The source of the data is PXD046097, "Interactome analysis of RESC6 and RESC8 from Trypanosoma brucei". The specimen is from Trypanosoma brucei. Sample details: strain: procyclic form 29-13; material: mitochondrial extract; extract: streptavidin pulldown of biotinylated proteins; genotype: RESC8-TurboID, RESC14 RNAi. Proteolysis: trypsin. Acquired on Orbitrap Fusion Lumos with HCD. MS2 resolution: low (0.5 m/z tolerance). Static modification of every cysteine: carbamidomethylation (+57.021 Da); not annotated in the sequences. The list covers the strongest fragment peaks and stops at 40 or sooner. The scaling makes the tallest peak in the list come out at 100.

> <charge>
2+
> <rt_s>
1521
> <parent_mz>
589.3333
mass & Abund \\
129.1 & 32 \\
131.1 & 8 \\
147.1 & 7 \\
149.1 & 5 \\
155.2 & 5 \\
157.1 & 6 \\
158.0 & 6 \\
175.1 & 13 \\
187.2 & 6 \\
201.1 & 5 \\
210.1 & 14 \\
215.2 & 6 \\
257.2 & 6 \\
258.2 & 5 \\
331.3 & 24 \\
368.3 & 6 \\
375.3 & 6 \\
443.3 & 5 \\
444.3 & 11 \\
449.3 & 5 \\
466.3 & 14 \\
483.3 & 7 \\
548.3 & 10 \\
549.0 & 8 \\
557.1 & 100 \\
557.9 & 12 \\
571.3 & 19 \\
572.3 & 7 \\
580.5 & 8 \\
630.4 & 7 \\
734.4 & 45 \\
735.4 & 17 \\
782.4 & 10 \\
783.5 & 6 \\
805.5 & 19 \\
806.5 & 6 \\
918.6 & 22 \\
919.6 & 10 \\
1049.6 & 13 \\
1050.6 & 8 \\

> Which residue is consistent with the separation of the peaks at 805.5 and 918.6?
A difference of 113.1 is observed; it matches leucine or isoleucine (L/I), residue mass 113.1.

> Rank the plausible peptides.
  KMLAPGNPPPR | 99%

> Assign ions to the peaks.
y1-H2O at 157.1, y1 at 175.1, b4 at 444.3, y4-NH3 at 449.3, y4 at 466.3, p-H2O^2 at 580.5, y7 at 734.4, y7 isotope at 735.4, y8 at 805.5, y8 isotope at 806.5, y9 at 918.6, y9 isotope at 919.6, y10 at 1049.6, y10 isotope at 1050.6

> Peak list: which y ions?
y1, y4, y7, y8, y9 and y10.

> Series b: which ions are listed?
b4.

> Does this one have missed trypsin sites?
1 missed, following K1.

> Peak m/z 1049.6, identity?
Ion: y10. m/z: 1049.6. Corresponds to the last 10 residues (MLAPGNPPPR), charge 1+.